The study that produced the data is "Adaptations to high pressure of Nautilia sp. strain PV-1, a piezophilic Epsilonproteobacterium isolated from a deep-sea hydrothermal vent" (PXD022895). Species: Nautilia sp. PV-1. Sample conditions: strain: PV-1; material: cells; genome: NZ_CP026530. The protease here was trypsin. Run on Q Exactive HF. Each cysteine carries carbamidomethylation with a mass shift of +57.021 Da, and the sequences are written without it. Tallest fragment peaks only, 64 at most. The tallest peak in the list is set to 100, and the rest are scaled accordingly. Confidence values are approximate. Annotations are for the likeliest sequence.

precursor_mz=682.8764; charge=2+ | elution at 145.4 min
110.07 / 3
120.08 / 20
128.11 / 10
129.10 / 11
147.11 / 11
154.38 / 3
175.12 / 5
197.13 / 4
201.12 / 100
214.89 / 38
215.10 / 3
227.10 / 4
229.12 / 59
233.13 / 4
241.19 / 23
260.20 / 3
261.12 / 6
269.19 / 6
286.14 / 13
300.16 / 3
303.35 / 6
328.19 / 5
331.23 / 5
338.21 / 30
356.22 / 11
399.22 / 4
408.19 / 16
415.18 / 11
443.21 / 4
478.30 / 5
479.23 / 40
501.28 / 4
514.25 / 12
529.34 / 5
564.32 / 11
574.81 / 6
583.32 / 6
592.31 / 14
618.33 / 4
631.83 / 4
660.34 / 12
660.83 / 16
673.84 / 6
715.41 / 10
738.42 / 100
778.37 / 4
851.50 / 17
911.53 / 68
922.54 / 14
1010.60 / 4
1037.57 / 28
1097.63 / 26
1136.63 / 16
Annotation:
y1	147.11
y2	260.20
y3	331.23
y4	478.30
y6	738.42
y7	851.50
y8	922.54
y9	1037.57
y10	1136.63
b2	229.12
b3	328.19
b4	443.21
b5	514.25
y1-H2O	129.10
a2	201.12
internal-VN[Deamidated]	215.10
internal-PY-CO	233.13
internal-PY	261.12
internal-VN[Deamidated]A	286.14
internal-N[Deamidated]AI	300.16
internal-LVN[Deamidated]A	399.22
internal-PYF	408.19
internal-PYFA	479.23
internal-PYFAI	592.31
immonium F	120.08
Suggested sequence: DLVN[Deamidated]AIPYFAIK
Confidence: 99%
Runners-up: none
Mods: deamidation on N4
Formula: C66H101N13O18
Calculated mass: 1363.7388 Da
Mass error: -0.4 ppm
Cleavages seen: 9 of 11
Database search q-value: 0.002
Stretches of unproven order: D1-L2, P7-Y8